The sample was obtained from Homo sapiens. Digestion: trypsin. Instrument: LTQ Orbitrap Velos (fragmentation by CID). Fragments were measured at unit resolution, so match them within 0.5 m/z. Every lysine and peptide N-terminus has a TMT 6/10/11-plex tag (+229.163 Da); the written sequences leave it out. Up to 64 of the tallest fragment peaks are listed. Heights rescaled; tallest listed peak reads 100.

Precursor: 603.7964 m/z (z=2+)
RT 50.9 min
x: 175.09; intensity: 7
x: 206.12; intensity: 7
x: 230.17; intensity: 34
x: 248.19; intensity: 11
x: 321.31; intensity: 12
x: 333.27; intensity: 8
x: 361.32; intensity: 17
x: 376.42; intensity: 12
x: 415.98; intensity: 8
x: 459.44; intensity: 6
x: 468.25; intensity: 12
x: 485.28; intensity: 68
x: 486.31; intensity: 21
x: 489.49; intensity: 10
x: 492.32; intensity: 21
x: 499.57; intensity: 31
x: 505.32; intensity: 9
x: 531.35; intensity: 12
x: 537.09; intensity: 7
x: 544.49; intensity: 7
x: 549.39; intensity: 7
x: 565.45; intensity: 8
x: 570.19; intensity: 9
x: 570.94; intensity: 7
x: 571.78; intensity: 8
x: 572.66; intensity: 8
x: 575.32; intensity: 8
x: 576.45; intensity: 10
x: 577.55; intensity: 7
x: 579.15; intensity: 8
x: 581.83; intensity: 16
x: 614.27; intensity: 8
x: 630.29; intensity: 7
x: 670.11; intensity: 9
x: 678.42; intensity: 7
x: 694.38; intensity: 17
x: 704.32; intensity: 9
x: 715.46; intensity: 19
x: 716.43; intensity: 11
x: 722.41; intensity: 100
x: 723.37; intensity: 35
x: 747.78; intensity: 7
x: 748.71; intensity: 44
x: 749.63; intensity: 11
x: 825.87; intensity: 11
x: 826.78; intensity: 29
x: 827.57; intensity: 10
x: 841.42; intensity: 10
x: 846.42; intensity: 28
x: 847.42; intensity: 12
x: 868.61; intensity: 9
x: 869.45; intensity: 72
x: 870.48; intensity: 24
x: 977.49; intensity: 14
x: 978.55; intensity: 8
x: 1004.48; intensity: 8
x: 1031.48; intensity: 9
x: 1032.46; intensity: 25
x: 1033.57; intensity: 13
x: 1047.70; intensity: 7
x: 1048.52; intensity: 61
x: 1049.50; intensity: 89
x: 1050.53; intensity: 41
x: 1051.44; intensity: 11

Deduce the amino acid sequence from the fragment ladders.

Converting the precursor at m/z 603.7964 (2+) to neutral mass gives 1205.578 Da.

The y series goes from the C-terminus, and its starting value is water plus a proton (19.018):
y1 175.09: +156.07 = R
y3 485.28: +310.19 = tentatively F + Y, or M(+15.99) + Y, order unknown
y4 614.27: +128.99 = E
y5 715.46: +101.19 = T
y6 846.42: +130.96 = M
MH+ exceeds the last y ion by 360.17, corresponding to M with the terminal +229.16

b ladder, starting at 1.007 for a proton, read from the N-terminus:
b1 361.32: +360.31 = M with the terminal +229.16
b2 492.32: +131.00 = M
b4 722.41: +230.09 = tentatively D + D, or E + T, or M + V, order unknown
b5 869.45: +147.04 = F
b6 1032.46: +163.01 = Y
The last b ion falls 156.11 short of MH+ minus water, which corresponds to R

We match the spectrum to MMTEFYR, calculated mass 1205.578 Da.

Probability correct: 99%
Labelled peaks:
- b4, 722.41
- b5, 869.45
- y3, 485.28
- b4+i, 723.37
- y6, 846.42
- b6, 1032.46
- b5+i, 870.48
- y3+i, 486.31
- b2, 492.32
- y5, 715.46
- b1, 361.32
- a4, 694.38
- b6+i, 1033.57
- y6+i, 847.42
- y3-NH3, 468.25
- y5+i, 716.43
- a5, 841.42
- b4-H2O, 704.32
- a1, 333.27
- b3-H2O, 575.32
- a3, 565.45
- y4, 614.27
- a6, 1004.48
- y1, 175.09